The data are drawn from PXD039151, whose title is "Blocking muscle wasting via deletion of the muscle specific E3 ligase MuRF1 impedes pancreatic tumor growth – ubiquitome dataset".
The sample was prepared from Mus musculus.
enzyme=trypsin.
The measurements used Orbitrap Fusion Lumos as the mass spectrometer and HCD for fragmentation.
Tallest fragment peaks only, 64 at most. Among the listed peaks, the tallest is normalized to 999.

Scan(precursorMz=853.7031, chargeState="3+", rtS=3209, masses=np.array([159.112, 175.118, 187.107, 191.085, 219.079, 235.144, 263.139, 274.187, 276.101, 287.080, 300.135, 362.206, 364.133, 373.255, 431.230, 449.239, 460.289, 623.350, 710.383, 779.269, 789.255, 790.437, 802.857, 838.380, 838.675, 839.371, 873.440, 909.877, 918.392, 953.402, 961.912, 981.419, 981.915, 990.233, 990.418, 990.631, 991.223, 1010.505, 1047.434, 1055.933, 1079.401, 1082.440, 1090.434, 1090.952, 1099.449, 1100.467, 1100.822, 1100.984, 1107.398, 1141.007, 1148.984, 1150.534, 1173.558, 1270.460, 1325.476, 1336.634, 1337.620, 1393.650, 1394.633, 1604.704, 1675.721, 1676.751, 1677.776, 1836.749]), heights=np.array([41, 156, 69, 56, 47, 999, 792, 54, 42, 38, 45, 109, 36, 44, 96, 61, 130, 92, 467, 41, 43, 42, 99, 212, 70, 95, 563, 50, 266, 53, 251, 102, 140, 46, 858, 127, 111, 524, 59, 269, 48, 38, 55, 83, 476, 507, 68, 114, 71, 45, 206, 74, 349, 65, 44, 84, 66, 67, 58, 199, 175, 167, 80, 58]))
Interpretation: YVVSMGSC(+57.02)AN(-17.03)GGGYYHYSYSVVR
Posterior probability: 70%
Measured neutral mass: 2558.087 Da
Identified fragments:
  159.112 VS-CO internal
  175.118 y(1)
  187.107 VS internal
  191.085 SM-CO internal
  219.079 SM internal
  235.144 a(2)
  263.139 b(2)
  274.187 y(2)
  276.101 SMG internal
  362.206 b(3)
  373.255 y(3)
  431.230 b(4)-H2O
  449.239 b(4)
  460.289 y(4)
  623.350 y(5)
  710.383 y(6)
  802.857 y(14) 2+
  838.380 y(15) 2+
  873.440 y(7)
  909.877 y(16)-NH3 2+
  918.392 y(16) 2+
  953.402 y(17)-NH3 2+
  961.912 y(17) 2+
  981.419 y(18)-H2O 2+
  981.915 y(18)-NH3 2+
  990.418 y(18) 2+
  1010.505 y(8)
  1047.434 y(19)-NH3 2+
  1055.933 y(19) 2+
  1090.434 y(20)-H2O 2+
  1090.952 y(20)-NH3 2+
  1099.449 y(20) 2+
  1148.984 y(21) 2+
  1173.558 y(9)
  1336.634 y(10)
  1393.650 y(11)
  1604.704 y(14)
  1675.721 y(15)